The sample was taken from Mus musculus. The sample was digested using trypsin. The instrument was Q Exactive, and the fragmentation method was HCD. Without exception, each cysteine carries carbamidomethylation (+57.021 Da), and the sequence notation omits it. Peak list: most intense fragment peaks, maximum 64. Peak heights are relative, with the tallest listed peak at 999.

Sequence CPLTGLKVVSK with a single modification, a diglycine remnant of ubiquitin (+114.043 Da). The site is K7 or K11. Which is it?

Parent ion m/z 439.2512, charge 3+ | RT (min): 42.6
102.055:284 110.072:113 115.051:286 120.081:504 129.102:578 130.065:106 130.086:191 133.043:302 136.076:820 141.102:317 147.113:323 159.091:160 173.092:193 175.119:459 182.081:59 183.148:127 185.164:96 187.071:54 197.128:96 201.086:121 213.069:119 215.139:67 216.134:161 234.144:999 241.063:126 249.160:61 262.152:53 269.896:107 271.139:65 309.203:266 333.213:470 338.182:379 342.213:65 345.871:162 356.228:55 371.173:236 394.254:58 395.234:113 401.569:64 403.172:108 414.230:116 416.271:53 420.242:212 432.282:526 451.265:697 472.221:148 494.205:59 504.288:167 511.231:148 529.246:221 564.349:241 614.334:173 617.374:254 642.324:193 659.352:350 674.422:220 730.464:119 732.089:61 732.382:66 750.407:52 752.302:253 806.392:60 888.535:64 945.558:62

With the modification on K7 there is a fit to y2 at 234.144, y3 at 333.213 and y4 at 432.282; with it on K11 there is not. K7 is the modified position, so the peptide reads CPLTGLK(gg)VVSK.

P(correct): 99%
Fragment matches: 147.113 [y1], 234.144 [y2], 333.213 [y3], 432.282 [y4], 674.422 [y5], 394.254 [y6²⁺], 945.558 [y8], 371.173 [b3], 472.221 [b4], 529.246 [b5], 642.324 [b6], 129.102 [y1-H2O], 130.086 [y1-NH3], 216.134 [y2-H2O], 511.231 [b5-H2O], 133.043 [a1], 614.334 [a6]